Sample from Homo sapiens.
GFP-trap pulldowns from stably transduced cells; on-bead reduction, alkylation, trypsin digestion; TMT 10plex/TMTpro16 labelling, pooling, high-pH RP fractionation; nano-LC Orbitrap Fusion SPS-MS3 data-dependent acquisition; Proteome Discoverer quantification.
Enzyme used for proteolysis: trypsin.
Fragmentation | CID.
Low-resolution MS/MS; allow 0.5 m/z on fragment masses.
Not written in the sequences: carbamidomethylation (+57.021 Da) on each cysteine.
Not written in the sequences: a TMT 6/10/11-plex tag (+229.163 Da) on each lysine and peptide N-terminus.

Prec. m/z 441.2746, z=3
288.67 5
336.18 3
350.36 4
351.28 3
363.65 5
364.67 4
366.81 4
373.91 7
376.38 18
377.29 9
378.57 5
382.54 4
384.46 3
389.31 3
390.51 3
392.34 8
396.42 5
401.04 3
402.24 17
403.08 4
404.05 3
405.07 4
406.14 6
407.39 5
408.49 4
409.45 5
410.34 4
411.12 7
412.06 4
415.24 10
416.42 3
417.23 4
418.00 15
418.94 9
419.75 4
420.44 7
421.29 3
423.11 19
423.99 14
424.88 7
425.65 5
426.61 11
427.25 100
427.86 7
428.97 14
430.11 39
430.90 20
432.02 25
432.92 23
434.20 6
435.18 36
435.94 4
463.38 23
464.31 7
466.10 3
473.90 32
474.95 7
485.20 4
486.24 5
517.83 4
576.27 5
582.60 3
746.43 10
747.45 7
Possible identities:
  GTSTGIISK	moderate
  LSRCLSK	very low
Different peptides fit this precursor.
Peak annotations for the leading candidate:
mz,ion
376.38,y1
430.11,b7^2+
435.18,prec-18^3+
463.38,y2
464.31,y2 13C
473.90,b8^2+
746.43,b6 or y5